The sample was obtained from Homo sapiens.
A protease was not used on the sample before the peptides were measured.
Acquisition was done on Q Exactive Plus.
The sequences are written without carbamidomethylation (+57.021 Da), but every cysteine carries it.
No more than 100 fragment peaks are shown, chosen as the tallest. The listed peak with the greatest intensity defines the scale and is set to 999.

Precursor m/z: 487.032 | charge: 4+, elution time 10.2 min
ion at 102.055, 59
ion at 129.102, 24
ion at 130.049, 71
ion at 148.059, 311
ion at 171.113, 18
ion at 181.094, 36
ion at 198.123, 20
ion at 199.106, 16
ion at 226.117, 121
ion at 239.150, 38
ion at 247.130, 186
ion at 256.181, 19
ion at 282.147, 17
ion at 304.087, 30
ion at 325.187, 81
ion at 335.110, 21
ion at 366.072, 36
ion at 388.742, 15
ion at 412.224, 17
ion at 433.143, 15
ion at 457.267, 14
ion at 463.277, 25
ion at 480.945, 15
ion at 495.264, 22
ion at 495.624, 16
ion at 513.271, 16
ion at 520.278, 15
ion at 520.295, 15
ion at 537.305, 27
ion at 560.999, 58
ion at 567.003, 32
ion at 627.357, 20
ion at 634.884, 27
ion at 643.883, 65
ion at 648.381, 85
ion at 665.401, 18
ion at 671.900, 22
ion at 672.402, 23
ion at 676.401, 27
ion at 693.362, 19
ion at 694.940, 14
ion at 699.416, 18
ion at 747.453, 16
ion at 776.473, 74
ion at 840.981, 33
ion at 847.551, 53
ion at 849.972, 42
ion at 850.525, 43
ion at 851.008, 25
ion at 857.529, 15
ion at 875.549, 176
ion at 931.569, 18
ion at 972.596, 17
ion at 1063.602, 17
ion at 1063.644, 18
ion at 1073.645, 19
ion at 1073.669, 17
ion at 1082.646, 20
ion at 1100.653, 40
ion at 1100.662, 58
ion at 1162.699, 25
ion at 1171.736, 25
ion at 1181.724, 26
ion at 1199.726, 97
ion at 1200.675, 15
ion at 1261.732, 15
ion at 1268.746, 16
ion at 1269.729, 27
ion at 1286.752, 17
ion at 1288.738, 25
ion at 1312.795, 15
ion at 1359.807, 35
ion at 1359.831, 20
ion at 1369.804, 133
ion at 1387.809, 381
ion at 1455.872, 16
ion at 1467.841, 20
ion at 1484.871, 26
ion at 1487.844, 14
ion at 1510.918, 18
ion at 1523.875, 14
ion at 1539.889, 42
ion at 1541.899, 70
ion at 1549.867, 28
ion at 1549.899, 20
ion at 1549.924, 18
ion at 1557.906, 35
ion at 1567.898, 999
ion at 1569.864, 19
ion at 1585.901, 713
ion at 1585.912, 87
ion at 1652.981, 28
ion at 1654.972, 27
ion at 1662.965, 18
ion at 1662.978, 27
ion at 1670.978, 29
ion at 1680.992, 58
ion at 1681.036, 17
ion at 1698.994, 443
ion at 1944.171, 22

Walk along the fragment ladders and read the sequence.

From precursor m/z 487.032 and charge 4+, the neutral mass comes to 1944.099 Da.

Stepping through the b ions from the N-terminus, beginning from a proton (1.007):
b2 256.181: +255.174 = maybe R + V; order not shown
b4 520.295: +264.114 = maybe T + Y; order not shown
b5 648.381: +128.086 = K
b6 776.473: +128.092 = K
b7 875.549: +99.076 = V
b8 972.596: +97.047 = P
b9 1100.653: +128.057 = Q
b10 1199.726: +99.073 = V
b11 1286.752: +87.026 = S
b12 1387.809: +101.057 = T
b13 1484.871: +97.062 = P
b14 1585.901: +101.030 = T
b15 1698.994: +113.093 = L/I
Delta mass, final b ion to full peptide (MH+ minus water): 228.10 = maybe D + L/I, or E + V, or M + P, or N + N; order not shown

So far the sequence reads [gap 255.174][gap 264.114]KKVPQVSTPTL[gap 228.10], with masses in place of the unread parts. Mass does not tell L from I, so L stands for either.

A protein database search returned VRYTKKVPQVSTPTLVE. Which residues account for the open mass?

VR weighs 255.170, for the gap of 255.174.
YT weighs 264.111, for the gap of 264.114.
VE weighs 228.111, for the gap of 228.10.
Peptide mass: 1944.104 Da (calculated).

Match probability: 99%
Assignments: imm(E) at 102.055, y1-H2O at 130.049, y1 at 148.059, internal-TP-CO at 171.113, internal-PQ-CO at 198.123, internal-TP at 199.106, internal-PQ at 226.117, b2-NH3 at 239.150, y2 at 247.130, b2 at 256.181, internal-VPQ at 325.187, b6 2+ at 388.742, b12 3+ at 463.277, b13 3+ at 495.624, b4 at 520.295, b15 3+ at 567.003, b11-H2O 2+ at 634.884, b11 2+ at 643.883, b5 at 648.381, b6 at 776.473, b15-H2O 2+ at 840.981, a7 at 847.551, b7-H2O at 857.529, b7 at 875.549, b8 at 972.596, b9-H2O at 1082.646, b9 at 1100.653, a10 at 1171.736, b10-H2O at 1181.724, b10 at 1199.726, b11-H2O at 1268.746, b11-NH3 at 1269.729, b11 at 1286.752, a12 at 1359.807, b12-H2O at 1369.804, b12 at 1387.809, b13-NH3 at 1467.841, b13 at 1484.871, a14 at 1557.906, b14-H2O at 1567.898, b14 at 1585.901, b15-H2O at 1680.992, b15 at 1698.994